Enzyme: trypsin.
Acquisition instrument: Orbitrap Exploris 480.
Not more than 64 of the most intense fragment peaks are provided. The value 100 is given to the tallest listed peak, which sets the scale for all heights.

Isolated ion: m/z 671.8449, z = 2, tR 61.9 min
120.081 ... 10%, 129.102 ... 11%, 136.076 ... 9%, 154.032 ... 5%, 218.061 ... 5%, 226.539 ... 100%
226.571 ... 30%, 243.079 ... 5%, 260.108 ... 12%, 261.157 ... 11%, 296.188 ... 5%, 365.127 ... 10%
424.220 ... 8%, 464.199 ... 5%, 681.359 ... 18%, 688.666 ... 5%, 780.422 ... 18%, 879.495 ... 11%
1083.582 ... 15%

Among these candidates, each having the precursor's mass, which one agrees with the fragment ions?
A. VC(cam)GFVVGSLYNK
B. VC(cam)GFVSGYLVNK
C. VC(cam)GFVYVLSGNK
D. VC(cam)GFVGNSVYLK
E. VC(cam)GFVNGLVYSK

A

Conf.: very strong
Peaks accounted for:
261.157  y2
424.220  y3
681.359  y6
780.422  y7
879.495  y8
1083.582  y10
260.108  b2
464.199  b4
129.102  y1-H2O
218.061  internal C(cam)G
365.127  internal C(cam)GF
120.081  F immonium
136.076  Y immonium